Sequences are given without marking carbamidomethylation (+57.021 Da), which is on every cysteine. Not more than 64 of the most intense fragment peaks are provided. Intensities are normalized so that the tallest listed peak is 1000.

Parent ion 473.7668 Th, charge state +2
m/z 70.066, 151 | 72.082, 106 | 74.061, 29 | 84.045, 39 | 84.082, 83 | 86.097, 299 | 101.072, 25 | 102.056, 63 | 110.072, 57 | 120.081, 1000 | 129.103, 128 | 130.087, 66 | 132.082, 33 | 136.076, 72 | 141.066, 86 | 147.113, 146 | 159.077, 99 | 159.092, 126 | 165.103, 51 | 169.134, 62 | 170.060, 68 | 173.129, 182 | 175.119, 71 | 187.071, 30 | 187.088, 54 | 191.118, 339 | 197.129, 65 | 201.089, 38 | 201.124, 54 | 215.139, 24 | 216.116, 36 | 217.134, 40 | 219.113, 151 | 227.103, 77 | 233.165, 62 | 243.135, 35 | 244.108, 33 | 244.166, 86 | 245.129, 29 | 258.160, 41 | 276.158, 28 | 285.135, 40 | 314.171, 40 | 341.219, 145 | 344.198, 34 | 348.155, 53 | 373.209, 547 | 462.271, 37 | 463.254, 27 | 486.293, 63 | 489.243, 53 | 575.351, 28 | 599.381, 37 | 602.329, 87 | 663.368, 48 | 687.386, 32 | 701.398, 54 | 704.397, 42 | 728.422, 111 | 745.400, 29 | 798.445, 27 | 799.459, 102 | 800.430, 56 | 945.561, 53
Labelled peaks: y1 (147.113), y2 (276.158), y3 (373.209), y4 (486.293), y5 (599.381), y6 (728.422), y7 (799.459), b2 (219.113), b3 (348.155), b7 (800.430), y1-18 (129.103), y1-17 (130.087), a2 (191.118), int AE (201.089), int EL-28 (215.139), int PE (227.103), int EL (243.135), int AEL (314.171), immonium P (70.066), immonium E-18 (84.045), immonium K-17 (84.082), immonium L/I (86.097), immonium E (102.056), immonium F (120.081)
Proposed sequence: FAELLPEK [0.99]
PTMs: none
Calculated monoisotopic mass: 945.5171 Da
Mass error: +2.0 ppm
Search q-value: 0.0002
Order not shown by the fragments: none

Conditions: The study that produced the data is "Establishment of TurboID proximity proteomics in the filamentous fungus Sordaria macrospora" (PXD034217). In terms of species, the sample is from Sordaria macrospora. Experimental condition: material: mycelium; medium: Sordaria Westergaard's medium with 50 nM biotin and 40 mg/L arginine; time: 4 days growth; treatment: biotin boost 10 µM, 30 min; extract: biotin affinity purification (Strep-Tactin). Protease: trypsin. Analysis was carried out on Q Exactive HF. Note that fragments of known charge are reported as if singly charged.